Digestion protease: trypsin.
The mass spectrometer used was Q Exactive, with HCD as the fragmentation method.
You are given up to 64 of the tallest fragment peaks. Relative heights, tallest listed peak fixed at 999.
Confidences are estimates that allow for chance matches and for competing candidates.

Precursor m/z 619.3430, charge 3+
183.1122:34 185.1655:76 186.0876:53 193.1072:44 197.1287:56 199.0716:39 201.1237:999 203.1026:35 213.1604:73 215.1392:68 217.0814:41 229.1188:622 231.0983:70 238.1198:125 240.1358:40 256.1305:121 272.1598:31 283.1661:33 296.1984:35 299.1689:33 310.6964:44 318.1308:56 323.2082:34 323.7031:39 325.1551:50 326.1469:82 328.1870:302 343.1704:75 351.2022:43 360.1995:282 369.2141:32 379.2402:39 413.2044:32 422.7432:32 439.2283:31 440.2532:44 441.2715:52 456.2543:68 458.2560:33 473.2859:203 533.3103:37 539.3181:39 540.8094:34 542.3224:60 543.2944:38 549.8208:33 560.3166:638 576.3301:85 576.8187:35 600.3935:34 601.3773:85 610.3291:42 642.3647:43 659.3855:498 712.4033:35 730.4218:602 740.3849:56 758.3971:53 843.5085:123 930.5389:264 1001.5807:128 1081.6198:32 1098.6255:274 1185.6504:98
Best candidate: N(+0.98)IVLTQ(+0.98)SPASLAVSLGQR (confidence 95%)
Modifications: deamidation on N1 and deamidation on Q6
Chemical formula: C80H138N22O28
Precursor mass error: +1.1 ppm
Intensity explained: 86%
Bond coverage: 14 of 17
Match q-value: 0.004
Precursor neutral mass: 1855.007 Da
Ion assignments:
mz,ion
185.1655,internal IV-CO
186.0876,internal GQ
197.1287,internal LT-H2O
199.0716,internal Q(+0.98)S-H2O
201.1237,a2
203.1026,internal TQ(+0.98)-CO
213.1604,internal IV
215.1392,internal LT
217.0814,internal Q(+0.98)S
229.1188,b2
231.0983,internal TQ(+0.98)
238.1198,internal SPA-H2O
256.1305,internal SPA
272.1598,internal ASL
318.1308,internal TQ(+0.98)S
328.1870,b3
343.1704,y3-NH3
360.1995,y3
369.2141,internal PASL
440.2532,internal PASLA
441.2715,b4
456.2543,y4-NH3
473.2859,y4
539.3181,internal PASLAV
540.8094,y11-H2O++
542.3224,b5
543.2944,y5-NH3
549.8208,y11++
560.3166,y5
642.3647,y6-NH3
659.3855,y6
712.4033,y7-H2O
730.4218,y7
740.3849,b7-H2O
758.3971,b7
843.5085,y8
930.5389,y9
1001.5807,y10
1098.6255,y11
1185.6504,y12